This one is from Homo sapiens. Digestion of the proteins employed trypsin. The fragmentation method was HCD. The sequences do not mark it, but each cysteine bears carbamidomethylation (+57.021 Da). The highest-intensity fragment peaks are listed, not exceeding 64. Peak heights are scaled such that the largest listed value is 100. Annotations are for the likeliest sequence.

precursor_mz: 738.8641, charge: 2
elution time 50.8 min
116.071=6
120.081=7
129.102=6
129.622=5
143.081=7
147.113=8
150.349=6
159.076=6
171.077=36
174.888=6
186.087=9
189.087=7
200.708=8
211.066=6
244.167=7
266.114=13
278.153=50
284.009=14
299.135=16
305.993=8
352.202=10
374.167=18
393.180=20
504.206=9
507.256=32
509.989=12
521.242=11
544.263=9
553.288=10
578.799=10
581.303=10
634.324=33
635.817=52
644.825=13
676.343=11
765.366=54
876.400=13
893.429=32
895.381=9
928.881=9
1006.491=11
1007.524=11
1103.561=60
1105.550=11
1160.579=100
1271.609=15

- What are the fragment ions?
  1160.579 [y10] | 1103.561 [y9] | 765.366 [y6] | 635.817 [y11-H2O²⁺] | 278.153 [y2] | 171.077 [b2-H2O] | 634.324 [y5] | 893.429 [y7] | 393.180 [y3] | 374.167 [b4] | 299.135 [b3-H2O] | 1271.609 [y11-NH3] | 644.825 [y11²⁺] | 876.400 [y7-NH3] | 521.242 [y4] | 186.087 [QG internal] | 504.206 [y4-NH3] | 147.113 [y1] | 189.087 [b2] | 129.102 [y1-H2O]

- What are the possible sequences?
    STQGPLQMLQDMK - secure, 99%